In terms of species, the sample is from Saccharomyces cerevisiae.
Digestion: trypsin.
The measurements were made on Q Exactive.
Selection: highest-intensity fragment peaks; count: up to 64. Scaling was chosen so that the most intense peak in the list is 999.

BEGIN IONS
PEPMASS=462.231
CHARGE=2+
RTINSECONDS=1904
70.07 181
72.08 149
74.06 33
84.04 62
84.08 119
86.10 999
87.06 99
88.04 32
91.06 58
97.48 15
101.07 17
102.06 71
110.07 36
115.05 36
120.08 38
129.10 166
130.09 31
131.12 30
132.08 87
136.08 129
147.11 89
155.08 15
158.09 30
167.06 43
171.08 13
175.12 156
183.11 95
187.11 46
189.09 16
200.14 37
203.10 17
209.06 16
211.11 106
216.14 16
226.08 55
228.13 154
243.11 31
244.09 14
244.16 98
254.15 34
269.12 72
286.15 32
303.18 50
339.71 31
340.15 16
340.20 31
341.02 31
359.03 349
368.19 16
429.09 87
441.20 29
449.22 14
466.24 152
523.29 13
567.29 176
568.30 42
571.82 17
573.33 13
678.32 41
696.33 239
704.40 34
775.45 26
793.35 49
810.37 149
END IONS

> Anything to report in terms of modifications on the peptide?
No, nothing to report.

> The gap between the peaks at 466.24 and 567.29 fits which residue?
Peak-to-peak difference 101.05; matches threonine (T), residue mass 101.05.

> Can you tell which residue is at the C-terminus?
R, that is, arginine.

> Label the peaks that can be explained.
175.12 y1, 303.18 y2, 466.24 y3, 567.29 y4, 696.33 y5, 810.37 y6, 228.13 b2, 158.09 y1-NH3, 286.15 y2-NH3, 449.22 y3-NH3, 678.32 y5-H2O, 793.35 y6-NH3, 211.11 b2-NH3, 441.20 b4-NH3, 200.14 a2, 226.08 internal NE-H2O, 244.09 internal NE, 74.06 imm. T, 84.04 imm. E-H2O, 86.10 imm. L/I, 87.06 imm. N, 101.07 imm. Q, 102.06 imm. E, 136.08 imm. Y

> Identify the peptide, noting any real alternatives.
LNETYQR (confidence 99%)

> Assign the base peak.
The signal at m/z 86.10 is annotated imm. L/I: the immonium ion of leucine or isoleucine.